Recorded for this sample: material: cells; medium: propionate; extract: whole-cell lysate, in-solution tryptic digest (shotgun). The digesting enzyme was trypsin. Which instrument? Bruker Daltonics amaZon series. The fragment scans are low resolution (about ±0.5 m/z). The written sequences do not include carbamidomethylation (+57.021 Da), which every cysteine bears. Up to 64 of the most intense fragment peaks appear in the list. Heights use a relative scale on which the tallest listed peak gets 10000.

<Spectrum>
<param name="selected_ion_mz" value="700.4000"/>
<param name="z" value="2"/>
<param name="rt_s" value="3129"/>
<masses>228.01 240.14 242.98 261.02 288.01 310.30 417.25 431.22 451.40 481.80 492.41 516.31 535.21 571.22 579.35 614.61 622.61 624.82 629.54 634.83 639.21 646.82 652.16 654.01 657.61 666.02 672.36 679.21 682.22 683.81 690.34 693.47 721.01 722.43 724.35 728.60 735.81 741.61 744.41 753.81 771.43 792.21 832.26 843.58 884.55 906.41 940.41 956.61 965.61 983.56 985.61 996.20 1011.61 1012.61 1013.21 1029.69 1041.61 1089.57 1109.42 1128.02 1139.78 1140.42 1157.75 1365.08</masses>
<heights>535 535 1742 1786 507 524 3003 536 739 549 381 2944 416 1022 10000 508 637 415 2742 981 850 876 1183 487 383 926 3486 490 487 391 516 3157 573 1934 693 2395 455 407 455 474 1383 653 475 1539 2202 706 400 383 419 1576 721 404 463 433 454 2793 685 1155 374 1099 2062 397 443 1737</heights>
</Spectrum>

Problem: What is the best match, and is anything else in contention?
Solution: IEKGEDVIVGVNK (99%)

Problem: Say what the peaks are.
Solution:
y2: 261.02
y4: 417.25
y5: 516.31
y6: 629.54
y7: 728.60
y8: 843.58
y10: 1029.69
y11: 1157.75
y11(2+): 579.35
b6: 672.36
b7: 771.43
b8: 884.55
b9: 983.56
y10-18: 1011.61
b9-18: 965.61
b11 or y11-18: 1139.78